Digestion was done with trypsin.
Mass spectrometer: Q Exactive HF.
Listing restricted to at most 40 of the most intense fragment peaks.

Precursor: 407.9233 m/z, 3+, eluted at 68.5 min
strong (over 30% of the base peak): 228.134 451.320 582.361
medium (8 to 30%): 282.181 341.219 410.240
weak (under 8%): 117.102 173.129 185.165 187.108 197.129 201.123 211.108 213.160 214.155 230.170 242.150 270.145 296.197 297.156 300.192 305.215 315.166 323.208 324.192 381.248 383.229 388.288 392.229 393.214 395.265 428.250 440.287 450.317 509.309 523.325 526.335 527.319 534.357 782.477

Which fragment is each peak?
ion	m/z
internal SI-CO	173.129
internal LV-CO	185.165
internal VS	187.108
internal SI	201.123
b2-NH3+	211.108
internal LV	213.160
internal QL-CO	214.155
b2+	228.134
internal QL	242.150
internal LVS-H2O	282.181
internal LVS	300.192
intact tag	305.215
b3-H2O+	323.208
b3-NH3+	324.192
b3+	341.219
y4-NH3++	383.229
internal QLVS	428.250
b4+	440.287
y1+	451.320
b5-H2O+	509.309
b5+	527.319
y2+	582.361
y4+	782.477

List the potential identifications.
1. VQLVSIMK[TMTpro] (0.99)